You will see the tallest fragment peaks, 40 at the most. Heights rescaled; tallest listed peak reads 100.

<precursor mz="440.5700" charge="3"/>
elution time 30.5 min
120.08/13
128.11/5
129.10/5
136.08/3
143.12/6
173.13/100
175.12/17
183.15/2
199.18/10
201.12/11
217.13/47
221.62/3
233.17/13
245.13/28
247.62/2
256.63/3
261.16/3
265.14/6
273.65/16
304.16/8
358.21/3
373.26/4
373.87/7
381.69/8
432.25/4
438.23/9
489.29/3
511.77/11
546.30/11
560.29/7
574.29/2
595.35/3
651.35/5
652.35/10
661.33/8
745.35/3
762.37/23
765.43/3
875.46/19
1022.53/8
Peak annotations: 175.12 = y1 | 304.16 = y2 | 432.25 = y3 | 546.30 = y4 | 273.65 = y4++ | 661.33 = y5 | 762.37 = y6 | 381.69 = y6++ | 875.46 = y7 | 438.23 = y7++ | 1022.53 = y8 | 511.77 = y8++ | 560.29 = y9++ | 373.87 = y9+++ | 201.12 = b2 | 265.14 = y4-NH3++ | 745.35 = y6-NH3 | 173.13 = a2 | 217.13 = internal PF-CO | 233.17 = internal FL-CO | 245.13 = internal PF | 261.16 = internal FL | 358.21 = internal LPF | 574.29 = internal PFLTD | 120.08 = imm F
Interpretation: SLPFLTDNKER
Match confidence: 99%
Monoisotopic mass: 1318.6881 Da | Precursor error: +0.0 ppm | Intensity explained: 85% | Cleavages seen: 9 of 10 | Organism: Salmo salar | Order not shown by the fragments: S1-L2

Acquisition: The origin of the sample is Salmo salar. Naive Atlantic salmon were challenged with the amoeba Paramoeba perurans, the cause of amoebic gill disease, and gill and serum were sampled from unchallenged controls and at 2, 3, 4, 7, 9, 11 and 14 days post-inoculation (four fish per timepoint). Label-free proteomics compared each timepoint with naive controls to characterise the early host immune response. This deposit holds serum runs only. The peptides result from digestion with trypsin. Instrument: Q Exactive (fragmentation by HCD).